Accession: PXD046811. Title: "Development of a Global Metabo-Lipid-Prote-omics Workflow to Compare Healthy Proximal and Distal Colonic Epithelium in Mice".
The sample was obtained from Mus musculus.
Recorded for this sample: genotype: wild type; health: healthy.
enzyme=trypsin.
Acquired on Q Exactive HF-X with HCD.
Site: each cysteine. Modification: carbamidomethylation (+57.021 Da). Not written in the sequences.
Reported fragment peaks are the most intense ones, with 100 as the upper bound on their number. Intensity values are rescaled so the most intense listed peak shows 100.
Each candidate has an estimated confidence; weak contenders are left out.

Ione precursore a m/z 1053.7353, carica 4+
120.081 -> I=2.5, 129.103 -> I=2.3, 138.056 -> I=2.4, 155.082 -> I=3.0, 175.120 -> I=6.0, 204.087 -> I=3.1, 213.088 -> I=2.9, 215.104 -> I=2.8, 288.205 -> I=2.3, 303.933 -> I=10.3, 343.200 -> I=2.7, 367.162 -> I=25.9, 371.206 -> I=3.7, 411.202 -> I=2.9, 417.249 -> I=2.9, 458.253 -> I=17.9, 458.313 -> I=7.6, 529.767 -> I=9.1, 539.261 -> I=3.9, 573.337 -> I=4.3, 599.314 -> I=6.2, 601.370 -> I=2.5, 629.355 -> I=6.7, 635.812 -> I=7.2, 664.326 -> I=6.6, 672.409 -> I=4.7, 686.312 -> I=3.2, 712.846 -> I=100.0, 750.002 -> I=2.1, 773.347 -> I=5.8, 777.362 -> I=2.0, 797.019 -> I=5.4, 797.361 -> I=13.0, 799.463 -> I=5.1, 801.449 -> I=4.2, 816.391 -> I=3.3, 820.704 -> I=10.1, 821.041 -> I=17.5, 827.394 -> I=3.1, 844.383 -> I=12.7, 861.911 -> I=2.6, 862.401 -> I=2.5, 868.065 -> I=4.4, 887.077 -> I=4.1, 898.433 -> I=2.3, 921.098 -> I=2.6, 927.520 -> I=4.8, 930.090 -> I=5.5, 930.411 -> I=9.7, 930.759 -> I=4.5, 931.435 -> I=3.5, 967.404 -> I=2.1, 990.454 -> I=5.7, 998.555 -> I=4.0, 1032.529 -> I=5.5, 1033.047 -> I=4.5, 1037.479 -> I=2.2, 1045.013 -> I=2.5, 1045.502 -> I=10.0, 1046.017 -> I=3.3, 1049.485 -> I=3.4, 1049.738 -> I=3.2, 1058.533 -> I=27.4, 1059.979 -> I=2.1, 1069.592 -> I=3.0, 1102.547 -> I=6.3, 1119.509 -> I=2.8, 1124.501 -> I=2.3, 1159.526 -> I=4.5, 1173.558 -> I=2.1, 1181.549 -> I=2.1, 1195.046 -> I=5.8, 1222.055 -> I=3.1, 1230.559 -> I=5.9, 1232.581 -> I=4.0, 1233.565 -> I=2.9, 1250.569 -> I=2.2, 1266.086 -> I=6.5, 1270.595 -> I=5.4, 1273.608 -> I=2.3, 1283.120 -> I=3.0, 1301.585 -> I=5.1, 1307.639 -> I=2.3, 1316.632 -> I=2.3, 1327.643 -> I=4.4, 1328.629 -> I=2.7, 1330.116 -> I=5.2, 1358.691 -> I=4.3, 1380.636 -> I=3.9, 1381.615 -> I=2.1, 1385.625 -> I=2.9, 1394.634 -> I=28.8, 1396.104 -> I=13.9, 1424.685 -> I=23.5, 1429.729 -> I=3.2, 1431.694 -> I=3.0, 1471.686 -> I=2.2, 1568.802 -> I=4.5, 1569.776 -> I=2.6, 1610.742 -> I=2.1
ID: RVDIDEFDENKFVDEHEEAAAAAGEPGPDPCEVDGLLR, probability 0.99
Modifications: only the fixed ones
Theoretical neutral mass: 4210.9026 Da
Precursor error: +2.3 ppm
Bond coverage: 22 of 37
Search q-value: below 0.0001
Protein match: Actin-related protein 2/3 complex subunit 5-like protein (Arpc5l, Q9D898)
Protein positions: 12-49
Ion assignments: 175.12: y1, 288.21: y2, 458.31: y4, 573.34: y5, 672.41: y6, 801.45: y7, 1058.53: y9, 529.77: y9^2, 1173.56: y10, 1270.60: y11, 635.81: y11^2, 1327.64: y12, 664.33: y12^2, 1424.69: y13, 712.85: y13^2, 777.36: y14^2, 1610.74: y15, 371.21: b3, 599.31: b5, 990.45: b8, 1119.51: b9, 861.91: b14^2, 1159.53: b19^2, 773.35: b19^3, 1195.05: b20^2, 797.02: b20^3, 1230.56: b21^2, 820.70: b21^3, 1266.09: b22^2, 844.38: b22^3, 1301.59: b23^2, 868.07: b23^3, 1330.12: b24^2, 887.08: b24^3, 1394.63: b25^2, 930.09: b25^3, 1471.69: b27^2, 797.36: y15-17^2, 120.08: b2-17^2, 1222.06: b21-17^2, 1385.63: b25-18^2, 1049.49: parent-17^4, 155.08: internal-PG, 213.09: internal-PD, 215.10: internal-VD, 367.16: internal-PGPD, 821.04: b21^3 M+1, 1049.74: parent-17^4 M+1